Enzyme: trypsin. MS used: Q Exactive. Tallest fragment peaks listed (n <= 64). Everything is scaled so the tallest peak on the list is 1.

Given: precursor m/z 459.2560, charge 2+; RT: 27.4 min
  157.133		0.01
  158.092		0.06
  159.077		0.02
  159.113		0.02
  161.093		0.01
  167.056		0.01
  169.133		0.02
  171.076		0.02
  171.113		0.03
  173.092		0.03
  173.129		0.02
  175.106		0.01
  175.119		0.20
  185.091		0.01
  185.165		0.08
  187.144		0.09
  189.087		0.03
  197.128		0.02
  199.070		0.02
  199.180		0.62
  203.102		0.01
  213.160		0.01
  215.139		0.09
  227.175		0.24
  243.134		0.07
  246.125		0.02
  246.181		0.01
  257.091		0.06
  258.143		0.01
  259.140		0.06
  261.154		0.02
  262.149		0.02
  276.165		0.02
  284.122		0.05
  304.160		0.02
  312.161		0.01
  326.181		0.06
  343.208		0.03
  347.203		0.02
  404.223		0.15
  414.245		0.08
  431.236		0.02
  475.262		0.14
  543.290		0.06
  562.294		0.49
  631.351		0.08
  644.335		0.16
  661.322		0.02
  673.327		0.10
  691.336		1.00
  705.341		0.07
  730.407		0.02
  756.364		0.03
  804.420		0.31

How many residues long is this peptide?
9 residues in total.

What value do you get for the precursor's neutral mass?
It comes to 916.497 Da, via (m/z − 1.00728) × 2.

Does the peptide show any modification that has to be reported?
Nope.

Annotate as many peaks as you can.
691.336 (y7); 199.180 (a2); 562.294 (y6); 804.420 (y8); 227.175 (b2); 175.119 (y1); 404.223 (y4); 475.262 (y5); 673.327 (y7-H2O); 215.139 (internal-LE-CO); 243.134 (internal-LE); 259.140 (y2-NH3); 158.092 (y1-NH3); 173.092 (internal-AT); 347.203 (y3); 276.165 (y2); 159.077 (internal-SA)

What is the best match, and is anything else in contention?
#1 ILESAGATR (99%)

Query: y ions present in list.
y1, y2, y3, y4, y5, y6, y7 and y8.